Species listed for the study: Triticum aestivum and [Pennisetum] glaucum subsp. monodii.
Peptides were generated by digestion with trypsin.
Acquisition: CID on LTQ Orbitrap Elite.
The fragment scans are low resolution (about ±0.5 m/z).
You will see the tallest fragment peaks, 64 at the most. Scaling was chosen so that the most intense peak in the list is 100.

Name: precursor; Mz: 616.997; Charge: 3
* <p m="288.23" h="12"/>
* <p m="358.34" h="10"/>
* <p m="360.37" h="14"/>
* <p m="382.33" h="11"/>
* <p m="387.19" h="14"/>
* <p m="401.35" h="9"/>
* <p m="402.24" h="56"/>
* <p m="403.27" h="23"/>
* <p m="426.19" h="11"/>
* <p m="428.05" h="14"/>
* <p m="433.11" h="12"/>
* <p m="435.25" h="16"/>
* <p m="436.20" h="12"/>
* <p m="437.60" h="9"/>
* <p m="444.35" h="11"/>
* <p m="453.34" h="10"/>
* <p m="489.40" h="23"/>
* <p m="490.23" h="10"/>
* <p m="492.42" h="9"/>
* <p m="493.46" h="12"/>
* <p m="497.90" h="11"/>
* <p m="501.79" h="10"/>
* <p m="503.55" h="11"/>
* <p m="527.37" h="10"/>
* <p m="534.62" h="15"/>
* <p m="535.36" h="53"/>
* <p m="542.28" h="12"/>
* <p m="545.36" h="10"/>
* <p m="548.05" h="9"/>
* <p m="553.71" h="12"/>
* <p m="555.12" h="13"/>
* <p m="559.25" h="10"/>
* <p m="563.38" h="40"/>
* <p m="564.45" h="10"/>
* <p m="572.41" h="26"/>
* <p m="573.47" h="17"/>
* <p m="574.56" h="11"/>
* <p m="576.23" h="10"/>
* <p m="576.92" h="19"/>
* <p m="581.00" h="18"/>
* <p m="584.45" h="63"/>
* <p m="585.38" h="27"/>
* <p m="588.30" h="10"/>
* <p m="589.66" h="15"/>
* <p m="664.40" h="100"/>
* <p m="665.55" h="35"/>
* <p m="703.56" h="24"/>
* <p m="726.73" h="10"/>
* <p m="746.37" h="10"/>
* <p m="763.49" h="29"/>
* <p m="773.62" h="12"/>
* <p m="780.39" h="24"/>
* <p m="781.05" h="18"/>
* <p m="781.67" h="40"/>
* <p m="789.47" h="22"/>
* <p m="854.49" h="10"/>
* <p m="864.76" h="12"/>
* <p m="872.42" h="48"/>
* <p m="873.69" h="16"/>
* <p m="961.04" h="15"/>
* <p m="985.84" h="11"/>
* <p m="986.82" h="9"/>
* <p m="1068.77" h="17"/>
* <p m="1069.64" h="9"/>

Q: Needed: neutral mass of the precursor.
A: Mass (neutral) 1847.969 Da, computed as (m/z − 1.00728) × 3.

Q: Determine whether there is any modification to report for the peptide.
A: Yes, the peptide bears oxidation on M15.

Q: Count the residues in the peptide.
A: Its length is 17 residues.

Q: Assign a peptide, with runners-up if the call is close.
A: DGVTATDLVLTVTQM[+15.9949]LR, confident, 99%

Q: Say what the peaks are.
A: 664.40: y5; 584.45: b12-H2O^2; 872.42: b9; 781.67: b15^2; 563.38: y4; 665.55: y5 M+1; 763.49: y6; 703.56: y12^2; 489.40: y8^2; 789.47: y14^2; 435.25: y3; 387.19: b8^2; 493.46: b10^2; 288.23: y2; 444.35: b5; 564.45: y4 M+1; 854.49: b9-H2O; 545.36: b6 or y4-H2O

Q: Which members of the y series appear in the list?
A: y2, y3, y4, y5, y6, y8, y12 and y14.

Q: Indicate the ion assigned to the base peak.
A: That's y5 at m/z 664.40, in other words the last 5 residues (TQMLR), charge 1+.

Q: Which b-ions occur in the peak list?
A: b5, b8, b9, b10 and b15.